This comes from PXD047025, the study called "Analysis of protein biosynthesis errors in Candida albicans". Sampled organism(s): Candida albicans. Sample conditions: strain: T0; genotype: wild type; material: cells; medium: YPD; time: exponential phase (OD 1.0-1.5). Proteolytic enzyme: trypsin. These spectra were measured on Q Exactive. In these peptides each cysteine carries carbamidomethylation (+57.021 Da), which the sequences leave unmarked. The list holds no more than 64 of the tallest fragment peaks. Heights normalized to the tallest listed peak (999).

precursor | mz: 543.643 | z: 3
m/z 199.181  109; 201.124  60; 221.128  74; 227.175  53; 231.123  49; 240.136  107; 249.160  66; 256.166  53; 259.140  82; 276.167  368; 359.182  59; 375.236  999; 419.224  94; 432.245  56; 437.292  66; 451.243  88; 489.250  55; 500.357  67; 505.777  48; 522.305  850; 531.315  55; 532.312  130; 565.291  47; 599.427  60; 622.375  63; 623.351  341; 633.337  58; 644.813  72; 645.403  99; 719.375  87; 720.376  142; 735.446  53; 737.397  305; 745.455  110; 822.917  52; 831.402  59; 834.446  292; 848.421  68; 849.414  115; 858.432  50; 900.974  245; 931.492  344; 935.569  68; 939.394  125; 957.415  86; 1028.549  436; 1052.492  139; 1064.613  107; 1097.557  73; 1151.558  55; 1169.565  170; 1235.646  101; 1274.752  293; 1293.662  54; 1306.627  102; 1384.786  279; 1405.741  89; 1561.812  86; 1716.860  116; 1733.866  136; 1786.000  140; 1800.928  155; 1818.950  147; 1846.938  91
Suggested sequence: ALAVFVPPPSLQAYR (favoured, 80%) / ALAVFVPPPSQLAYR (outside chance, 10%)
Fragment ions, assuming the first: 1028.549 -> y9, 931.492 -> y8, 737.397 -> y6, 834.446 -> y7, 720.376 -> y6-NH3, 719.375 -> y6-H2O, 633.337 -> y5-NH3, 256.166 -> b3, 505.777 -> y9-H2O++